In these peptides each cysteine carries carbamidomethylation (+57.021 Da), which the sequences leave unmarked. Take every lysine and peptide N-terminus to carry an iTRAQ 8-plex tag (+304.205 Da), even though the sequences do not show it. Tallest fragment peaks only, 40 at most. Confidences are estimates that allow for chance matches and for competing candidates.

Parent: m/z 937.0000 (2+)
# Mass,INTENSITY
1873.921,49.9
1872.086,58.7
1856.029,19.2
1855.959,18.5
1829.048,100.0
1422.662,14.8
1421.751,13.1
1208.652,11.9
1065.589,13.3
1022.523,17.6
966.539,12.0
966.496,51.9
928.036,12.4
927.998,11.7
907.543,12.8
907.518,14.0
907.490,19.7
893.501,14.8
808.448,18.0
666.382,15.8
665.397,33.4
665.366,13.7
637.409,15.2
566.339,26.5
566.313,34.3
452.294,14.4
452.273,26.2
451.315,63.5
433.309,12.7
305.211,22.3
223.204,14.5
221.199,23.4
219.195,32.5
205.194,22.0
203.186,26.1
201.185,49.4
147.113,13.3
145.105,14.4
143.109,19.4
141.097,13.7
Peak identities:
451.32,y1
566.34,y2
808.45,y5
907.52,y6
1022.52,y7
1421.75,y10
452.27,b1
566.31,b2
665.40,b3
966.50,b5
433.31,y1-H2O
637.41,a3
928.00,parent-H2O(2+)
305.21,cleaved tag
Candidates:
#1 FNVWDVGGQDK (confidence 99%)
Calculated mass: 1871.9991 Da
Precursor mass error: -7.3 ppm
Bonds covered: 8 of 10
Protein match: ADP-ribosylation factor 6 (ARF6, A0ABI7WJL8)
Organism: Felis catus
Measured neutral mass: 1871.985 Da
Order not shown by the fragments: G7-Q9

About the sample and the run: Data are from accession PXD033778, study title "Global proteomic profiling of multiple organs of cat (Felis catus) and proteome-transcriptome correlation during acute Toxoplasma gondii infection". Origin (species): Felis catus. The protease here was trypsin. MS/MS acquired on TripleTOF 5600.